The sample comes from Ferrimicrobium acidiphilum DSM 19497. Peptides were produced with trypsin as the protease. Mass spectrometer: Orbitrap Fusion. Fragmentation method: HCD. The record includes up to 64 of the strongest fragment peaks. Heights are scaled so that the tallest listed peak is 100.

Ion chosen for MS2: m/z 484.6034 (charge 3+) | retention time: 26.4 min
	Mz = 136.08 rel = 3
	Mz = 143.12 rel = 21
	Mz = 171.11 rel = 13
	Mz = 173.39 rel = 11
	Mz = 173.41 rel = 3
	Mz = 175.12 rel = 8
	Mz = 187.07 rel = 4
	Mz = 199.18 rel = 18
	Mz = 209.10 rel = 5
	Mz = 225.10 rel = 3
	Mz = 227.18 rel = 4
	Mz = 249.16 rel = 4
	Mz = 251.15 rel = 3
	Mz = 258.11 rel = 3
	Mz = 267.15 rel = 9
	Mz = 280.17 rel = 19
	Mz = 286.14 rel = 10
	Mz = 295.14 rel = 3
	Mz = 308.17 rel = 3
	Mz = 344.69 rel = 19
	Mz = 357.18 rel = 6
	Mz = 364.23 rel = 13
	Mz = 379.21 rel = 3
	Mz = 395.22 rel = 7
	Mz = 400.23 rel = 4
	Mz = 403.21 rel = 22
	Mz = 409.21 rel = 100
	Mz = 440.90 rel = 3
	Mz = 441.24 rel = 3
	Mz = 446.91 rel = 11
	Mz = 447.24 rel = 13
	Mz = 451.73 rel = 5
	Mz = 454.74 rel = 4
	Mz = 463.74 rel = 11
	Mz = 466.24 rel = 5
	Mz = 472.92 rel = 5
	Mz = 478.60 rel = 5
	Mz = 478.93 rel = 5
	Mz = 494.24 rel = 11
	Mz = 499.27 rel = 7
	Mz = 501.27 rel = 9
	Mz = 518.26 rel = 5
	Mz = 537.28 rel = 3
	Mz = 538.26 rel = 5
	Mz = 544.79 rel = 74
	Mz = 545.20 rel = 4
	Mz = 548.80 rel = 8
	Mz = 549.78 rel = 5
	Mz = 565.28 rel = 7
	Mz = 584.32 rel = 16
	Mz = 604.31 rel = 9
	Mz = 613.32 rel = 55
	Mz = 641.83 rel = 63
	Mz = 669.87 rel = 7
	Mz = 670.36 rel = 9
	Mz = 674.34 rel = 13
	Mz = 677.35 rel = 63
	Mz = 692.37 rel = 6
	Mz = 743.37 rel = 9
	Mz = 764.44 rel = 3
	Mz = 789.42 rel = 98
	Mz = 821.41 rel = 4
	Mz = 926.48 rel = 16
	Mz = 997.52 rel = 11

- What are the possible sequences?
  {"LLHSVVDELRDR": "confident"}

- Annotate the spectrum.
  - 175.12: y1
- 199.18: a2
- 227.18: b2
- 280.17: y4++
- 344.69: y5++
- 364.23: b3
- 409.21: y10+++
- 446.91: y11+++
- 447.24: b8++
- 451.73: y7++
- 478.60: prec-H2O+++
- 478.93: prec-NH3+++
- 501.27: y8++
- 544.79: y9++
- 604.31: y10-H2O++
- 613.32: y10++
- 669.87: y11++
- 670.36: y5-H2O
- 764.44: b7